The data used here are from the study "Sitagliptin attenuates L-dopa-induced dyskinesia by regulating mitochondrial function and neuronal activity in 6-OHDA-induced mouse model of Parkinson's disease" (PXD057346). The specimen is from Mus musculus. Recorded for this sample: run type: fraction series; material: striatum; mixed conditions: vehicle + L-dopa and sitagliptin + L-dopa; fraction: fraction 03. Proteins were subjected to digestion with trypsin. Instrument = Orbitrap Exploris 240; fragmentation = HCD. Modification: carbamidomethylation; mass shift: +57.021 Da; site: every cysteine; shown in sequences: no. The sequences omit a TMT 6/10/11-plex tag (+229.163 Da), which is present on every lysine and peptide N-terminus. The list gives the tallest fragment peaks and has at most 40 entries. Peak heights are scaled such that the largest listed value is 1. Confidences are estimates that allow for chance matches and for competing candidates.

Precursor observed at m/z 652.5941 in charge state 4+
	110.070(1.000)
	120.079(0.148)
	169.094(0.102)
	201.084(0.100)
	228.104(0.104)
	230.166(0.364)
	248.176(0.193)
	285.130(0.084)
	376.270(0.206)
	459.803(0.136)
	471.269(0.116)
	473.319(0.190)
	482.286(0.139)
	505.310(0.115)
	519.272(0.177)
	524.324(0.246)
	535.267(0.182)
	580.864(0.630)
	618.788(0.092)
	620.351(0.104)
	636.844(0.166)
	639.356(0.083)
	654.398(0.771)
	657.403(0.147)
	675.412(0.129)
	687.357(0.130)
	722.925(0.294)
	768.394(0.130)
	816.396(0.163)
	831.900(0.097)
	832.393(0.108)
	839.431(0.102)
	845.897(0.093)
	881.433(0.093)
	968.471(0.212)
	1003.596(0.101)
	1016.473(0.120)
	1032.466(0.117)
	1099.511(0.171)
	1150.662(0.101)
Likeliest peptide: GMTPAEAEM[Oxidation]HFLENAKK
Reliability: 95%
Modified residues: oxidation on M9; Precursor mass error: -12.7 ppm; Bond coverage: 10 of 16
Ion assignments: {"110.070": "immonium H", "120.079": "immonium F", "169.094": "int. PA", "201.084": "int. AE", "230.166": "tag ion", "285.130": "int. HF", "376.270": "y1", "459.803": "y4++", "482.286": "y8+++", "519.272": "b3", "524.324": "y5++", "580.864": "y6++", "654.398": "y7++", "687.357": "b5", "722.925": "y8++", "816.396": "b6", "1016.473": "b8", "1099.511": "b9-CH4SO"}